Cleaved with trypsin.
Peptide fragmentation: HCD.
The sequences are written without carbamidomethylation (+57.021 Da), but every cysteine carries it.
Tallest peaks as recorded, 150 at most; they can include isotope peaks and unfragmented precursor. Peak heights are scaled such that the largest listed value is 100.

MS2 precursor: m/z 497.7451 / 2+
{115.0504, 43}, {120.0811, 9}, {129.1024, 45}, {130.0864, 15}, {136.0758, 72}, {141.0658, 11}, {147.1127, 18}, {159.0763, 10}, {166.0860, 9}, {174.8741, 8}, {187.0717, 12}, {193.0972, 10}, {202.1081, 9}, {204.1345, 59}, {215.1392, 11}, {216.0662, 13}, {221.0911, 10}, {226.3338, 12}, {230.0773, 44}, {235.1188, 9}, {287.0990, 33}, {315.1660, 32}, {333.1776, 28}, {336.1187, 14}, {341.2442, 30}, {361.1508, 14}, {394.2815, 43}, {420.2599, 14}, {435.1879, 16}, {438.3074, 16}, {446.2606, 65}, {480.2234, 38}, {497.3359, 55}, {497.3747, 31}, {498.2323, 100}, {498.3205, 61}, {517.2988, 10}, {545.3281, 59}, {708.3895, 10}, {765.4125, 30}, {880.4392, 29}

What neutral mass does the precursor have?
By the relation M = (m/z − 1.00728) × 2, M is 993.476 Da.

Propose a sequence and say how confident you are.
(carb)-ADGYVLEGK
ID confidence: 0.85
Also possible: something else (prob. 0.15)

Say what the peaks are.
115.05	b1
129.10	y1-18
130.09	y1-17
136.08	immonium Y
147.11	y1
159.08	int(EG-28)
187.07	int(EG)
193.10	int(GY-28)
204.13	y2
221.09	int(GY)
230.08	b2
287.10	b3
315.17	y3-18
333.18	y3
336.12	int(DGY)
435.19	int(DGYV)
446.26	y4
545.33	y5
708.39	y6
765.41	y7
880.44	y8

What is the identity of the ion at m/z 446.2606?
Ion y4 is the peak at m/z 446.2606: the last 4 residues (LEGK), charge 1+.